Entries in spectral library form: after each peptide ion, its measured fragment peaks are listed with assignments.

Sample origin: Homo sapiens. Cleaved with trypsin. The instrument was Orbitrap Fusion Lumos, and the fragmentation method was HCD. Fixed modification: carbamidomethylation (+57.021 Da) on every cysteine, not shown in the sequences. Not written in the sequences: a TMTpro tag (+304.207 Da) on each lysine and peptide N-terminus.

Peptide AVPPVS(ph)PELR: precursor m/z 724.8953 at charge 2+
110.071 12
158.092 5 y1-NH3
167.082 5
173.129 16
175.119 36 y1
227.103 6 int. PE
230.170 10
255.145 5
271.177 6 y2-NH3
272.172 8
288.203 46 y2
305.215 19 tag ion
328.688 7
348.257 17 a1
352.198 5
357.199 10
363.203 13
369.225 17
376.252 87 b1
388.288 7
447.325 18 a2
451.320 5
453.791 9
457.239 7
467.788 8
475.320 96 b2
482.309 7
497.272 7 y4-NH3
514.299 60 y4
519.310 10
532.309 5
561.303 5
583.320 6 y5-H3PO4
589.298 12
674.387 6
675.907 83 p-H3PO4++
684.912 20
702.382 7
719.409 8
720.391 5
762.414 5
779.441 14 y7-H3PO4
816.462 17
858.483 6
859.467 36
871.823 5
872.188 5
876.494 100 y8-H3PO4
894.504 13
915.975 7
959.306 5
975.562 19 y9-H3PO4
1046.599 6
1121.643 8
1172.647 7
1176.659 7
1178.665 5
1189.670 30
1190.670 62
1193.682 37
1194.681 37
1207.680 5
1208.680 9
1212.692 5
P(correct): 99%

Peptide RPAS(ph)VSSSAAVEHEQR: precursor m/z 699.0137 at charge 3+
110.071 14 imm H
175.119 20 y1
230.170 4
231.161 5 b1++
267.109 6
286.151 4 y2-NH3
301.209 8
303.178 25 y2
305.215 6 tag ion
315.206 7 b3++
349.717 32 b4-H3PO4++
376.741 5
385.254 10
388.288 5
399.251 6 b5-H3PO4++
432.220 4 y3
433.762 5
444.289 11
472.286 4
530.301 4
552.253 4 y4-NH3
565.318 6 b9-H3PO4++
565.820 6 b9-H3PO4++ 13C
569.279 21 y4
600.836 11 b10-H3PO4++
618.390 8
650.380 14
650.873 6
656.661 4
659.385 5
660.685 14
666.356 4 p-H3PO4+++
666.689 100
672.692 32
714.892 4 b12-H3PO4++
715.394 11
769.376 4
797.390 7 y6
848.444 5
868.427 11 y7
910.452 4
912.464 5
913.460 8
918.961 22
920.967 17
921.970 31
929.470 4
930.975 5
931.475 6
933.460 6
935.967 4
939.465 8 y8
1026.496 5 y9
1027.499 6
1113.527 7 y10
1114.531 9 y10 13C
1144.637 4
1200.560 10 y11
1201.564 14 y11 13C
1299.628 4 y12
1300.631 8
1369.653 5
1536.738 6 y15-H3PO4
1537.743 20
P(correct): 99%